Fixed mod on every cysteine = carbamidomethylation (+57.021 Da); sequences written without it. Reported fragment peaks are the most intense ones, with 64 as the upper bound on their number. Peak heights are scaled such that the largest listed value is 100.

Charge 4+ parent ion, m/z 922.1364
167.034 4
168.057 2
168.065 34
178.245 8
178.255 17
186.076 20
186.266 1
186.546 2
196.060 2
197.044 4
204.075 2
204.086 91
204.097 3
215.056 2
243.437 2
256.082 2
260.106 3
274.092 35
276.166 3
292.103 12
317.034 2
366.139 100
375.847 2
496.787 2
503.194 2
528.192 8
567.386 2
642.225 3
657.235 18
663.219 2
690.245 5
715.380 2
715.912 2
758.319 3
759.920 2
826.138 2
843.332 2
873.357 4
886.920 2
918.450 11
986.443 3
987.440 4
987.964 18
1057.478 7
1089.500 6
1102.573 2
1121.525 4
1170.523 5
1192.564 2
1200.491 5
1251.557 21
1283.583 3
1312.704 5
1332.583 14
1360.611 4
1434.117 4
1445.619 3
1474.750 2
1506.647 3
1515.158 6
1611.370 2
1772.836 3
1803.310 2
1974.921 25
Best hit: VCQDCPLLAPLN(HexNAc4Hex5NeuAc1)DTR 90%
PTMs: an N-glycan of composition HexNAc4Hex5NeuAc1 on N12
Calculated mass: 3684.5163 Da
Bonds covered: 7 of 14
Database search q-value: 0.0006
Protein match: Alpha-2-HS-glycoprotein (AHSG, P02765)
Measured neutral mass: 3684.516 Da
Residues the ladder does not order: V1-C2, Q3-D4, P6-L7, P10-D13, T14-R15
Peak labels:
y2	276.166
b2	260.106
b4	503.194
b5	663.219
b7	873.357
b8	986.443
b9	1057.478
oxonium HexNAc-2H2O	168.065
oxonium HexNAc-H2O	186.076
oxonium HexNAc	204.086
oxonium NeuAc-H2O	274.092
oxonium NeuAc	292.103
oxonium HexHexNAc	366.139
oxonium Hex2HexNAc	528.192
oxonium HexHexNAcNeuAc	657.235
Y1(2+)	987.964
Y2(2+)	1089.500
Y3(2+)	1170.523
Y4(2+)	1251.557
Y5(2+)	1332.583
Y1	1974.921
b8+i	987.440

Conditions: The origin of the sample is Homo sapiens. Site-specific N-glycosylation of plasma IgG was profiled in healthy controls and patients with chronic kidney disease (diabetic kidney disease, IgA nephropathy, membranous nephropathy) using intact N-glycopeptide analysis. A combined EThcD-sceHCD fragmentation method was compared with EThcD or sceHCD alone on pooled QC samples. Experimental condition: material: blood plasma IgG; clinical group: healthy control. Enzymatic digestion was performed using trypsin. Acquisition: HCD on Orbitrap Fusion Lumos.